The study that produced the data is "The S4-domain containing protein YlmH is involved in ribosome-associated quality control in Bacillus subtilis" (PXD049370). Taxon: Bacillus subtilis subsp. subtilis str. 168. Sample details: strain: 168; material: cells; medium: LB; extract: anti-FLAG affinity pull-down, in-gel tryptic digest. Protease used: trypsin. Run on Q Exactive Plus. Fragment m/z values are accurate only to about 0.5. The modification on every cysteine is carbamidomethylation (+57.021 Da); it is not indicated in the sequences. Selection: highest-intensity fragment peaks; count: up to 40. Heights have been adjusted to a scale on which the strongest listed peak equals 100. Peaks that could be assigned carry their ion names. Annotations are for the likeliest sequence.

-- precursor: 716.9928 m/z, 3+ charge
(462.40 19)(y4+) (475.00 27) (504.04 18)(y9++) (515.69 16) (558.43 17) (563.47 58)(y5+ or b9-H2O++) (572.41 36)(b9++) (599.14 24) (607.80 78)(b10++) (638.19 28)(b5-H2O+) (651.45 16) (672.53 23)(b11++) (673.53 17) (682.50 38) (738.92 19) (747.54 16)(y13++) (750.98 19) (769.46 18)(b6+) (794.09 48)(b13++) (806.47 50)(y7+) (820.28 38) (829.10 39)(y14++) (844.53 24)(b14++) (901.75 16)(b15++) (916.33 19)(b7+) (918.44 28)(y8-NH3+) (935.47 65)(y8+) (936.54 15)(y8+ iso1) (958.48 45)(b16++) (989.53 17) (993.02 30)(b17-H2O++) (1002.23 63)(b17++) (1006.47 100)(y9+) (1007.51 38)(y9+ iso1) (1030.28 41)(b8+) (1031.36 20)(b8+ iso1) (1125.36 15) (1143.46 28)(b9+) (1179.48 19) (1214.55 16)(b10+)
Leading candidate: EAYEYIM(ox)NLAENETDLSK, probability 0.99
Modified residues: oxidation on M7 | Precursor error: -0.1 ppm | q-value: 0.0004 | Source protein: Chemotaxis protein CheV (cheV, P37599) | Protein positions: 210-227 | Precursor neutral mass: 2147.957 Da | Stretches of unproven order: E1-E4, N12-E13